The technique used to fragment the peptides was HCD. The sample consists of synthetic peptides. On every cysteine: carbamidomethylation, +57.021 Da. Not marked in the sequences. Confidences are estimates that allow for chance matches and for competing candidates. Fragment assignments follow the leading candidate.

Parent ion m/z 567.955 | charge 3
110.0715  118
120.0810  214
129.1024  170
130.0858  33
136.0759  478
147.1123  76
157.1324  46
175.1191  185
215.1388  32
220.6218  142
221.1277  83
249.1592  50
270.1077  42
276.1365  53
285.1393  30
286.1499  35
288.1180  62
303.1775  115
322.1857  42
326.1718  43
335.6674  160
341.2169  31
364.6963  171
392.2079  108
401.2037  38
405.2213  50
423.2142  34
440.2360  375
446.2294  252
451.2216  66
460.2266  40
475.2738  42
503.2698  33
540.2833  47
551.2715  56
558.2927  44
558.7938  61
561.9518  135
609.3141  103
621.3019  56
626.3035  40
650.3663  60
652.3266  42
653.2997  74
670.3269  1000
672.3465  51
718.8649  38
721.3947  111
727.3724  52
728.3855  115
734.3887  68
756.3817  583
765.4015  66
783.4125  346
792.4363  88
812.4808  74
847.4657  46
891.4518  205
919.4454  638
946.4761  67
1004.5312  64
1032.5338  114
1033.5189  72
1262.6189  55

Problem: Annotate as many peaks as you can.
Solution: 175.1191 [y1]; 303.1775 [y2]; 440.2360 [y3]; 220.6218 [y3 2+]; 285.1393 [y4 2+]; 670.3269 [y5]; 335.6674 [y5 2+]; 783.4125 [y6]; 392.2079 [y6 2+]; 946.4761 [y7]; 727.3724 [y11 2+]; 405.2213 [b3]; 609.3141 [b5]; 756.3817 [b6]; 919.4454 [b7]; 460.2266 [b7 2+]; 1032.5338 [b8]; 1262.6189 [b10]; 286.1499 [y2-NH3]; 423.2142 [y3-NH3]; 551.2715 [y4-H2O]; 276.1365 [y4-H2O 2+]; 653.2997 [y5-NH3]; 765.4015 [y6-H2O]; 451.2216 [b7-H2O 2+]; 558.2927 [b9-H2O 2+]; 221.1277 [a2]; 728.3855 [a6]; 891.4518 [a7]; 1004.5312 [a8]; 561.9518 [p-H2O 3+]; 215.1388 [int(LT)]; 110.0715 [Imm-H]; 120.0810 [Imm-F]; 136.0759 [Imm-Y]

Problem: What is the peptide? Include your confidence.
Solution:
1. TFRFGFYLTEHQR	99%

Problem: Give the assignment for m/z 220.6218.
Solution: The ion y3 2+ gives the peak at m/z 220.6218; it corresponds to the last 3 residues (HQR), charge 2+.